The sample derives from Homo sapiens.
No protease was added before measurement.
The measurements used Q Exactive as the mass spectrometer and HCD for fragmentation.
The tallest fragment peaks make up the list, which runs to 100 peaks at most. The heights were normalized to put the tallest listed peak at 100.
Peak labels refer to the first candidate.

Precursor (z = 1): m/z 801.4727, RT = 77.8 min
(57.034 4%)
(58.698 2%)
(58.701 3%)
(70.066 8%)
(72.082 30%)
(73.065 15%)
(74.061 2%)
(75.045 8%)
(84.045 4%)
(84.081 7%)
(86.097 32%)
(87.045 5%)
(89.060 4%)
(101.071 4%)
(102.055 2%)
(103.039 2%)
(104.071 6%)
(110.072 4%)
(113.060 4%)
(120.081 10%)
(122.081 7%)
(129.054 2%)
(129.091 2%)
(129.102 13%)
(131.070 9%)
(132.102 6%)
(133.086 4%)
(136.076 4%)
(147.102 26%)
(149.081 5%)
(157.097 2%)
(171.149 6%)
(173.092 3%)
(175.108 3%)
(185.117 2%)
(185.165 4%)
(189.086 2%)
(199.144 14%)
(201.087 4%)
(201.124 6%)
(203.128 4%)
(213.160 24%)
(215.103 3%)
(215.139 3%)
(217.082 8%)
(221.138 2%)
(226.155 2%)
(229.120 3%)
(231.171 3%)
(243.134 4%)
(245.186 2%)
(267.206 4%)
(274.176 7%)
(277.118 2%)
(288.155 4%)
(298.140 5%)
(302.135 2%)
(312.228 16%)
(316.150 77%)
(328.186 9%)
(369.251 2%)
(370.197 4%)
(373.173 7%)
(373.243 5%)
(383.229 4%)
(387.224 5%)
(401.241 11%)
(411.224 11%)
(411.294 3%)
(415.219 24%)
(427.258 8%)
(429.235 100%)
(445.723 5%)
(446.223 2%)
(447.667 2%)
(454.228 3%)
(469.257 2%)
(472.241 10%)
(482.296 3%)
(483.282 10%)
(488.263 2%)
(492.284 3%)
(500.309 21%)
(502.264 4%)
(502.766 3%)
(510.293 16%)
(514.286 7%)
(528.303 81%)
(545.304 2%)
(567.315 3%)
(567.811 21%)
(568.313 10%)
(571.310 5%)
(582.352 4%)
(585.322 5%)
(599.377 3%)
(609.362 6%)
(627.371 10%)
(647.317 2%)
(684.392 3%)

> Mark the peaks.
72.082: immonium V
74.061: a1
86.097: immonium L/I
157.097: y2-H2O
171.149: internal VV-CO
175.108: y2
185.165: internal VL-CO
189.086: a2
199.144: internal VV
213.160: internal VL
215.103: internal DV
217.082: b2
274.176: y3
288.155: a3
312.228: internal VLV
316.150: b3
328.186: internal DVL
369.251: internal LVVG
373.243: y4
401.241: a4
411.224: b4-H2O
411.294: internal VLVV
427.258: internal DVLV
429.235: b4
500.309: a5
510.293: b5-H2O
528.303: b5
599.377: a6
609.362: b6-H2O
627.371: b6
684.392: b7

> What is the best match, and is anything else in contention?
TDVLVVGV
Probability: 95%

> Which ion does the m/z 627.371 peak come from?
Identity of m/z 627.371: b6 - the first 6 residues (TDVLVV), charge 1+.

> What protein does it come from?
Nonsense-mediated mRNA decay factor SMG9 (SMG9, Q9H0W8), residues 202 to 209.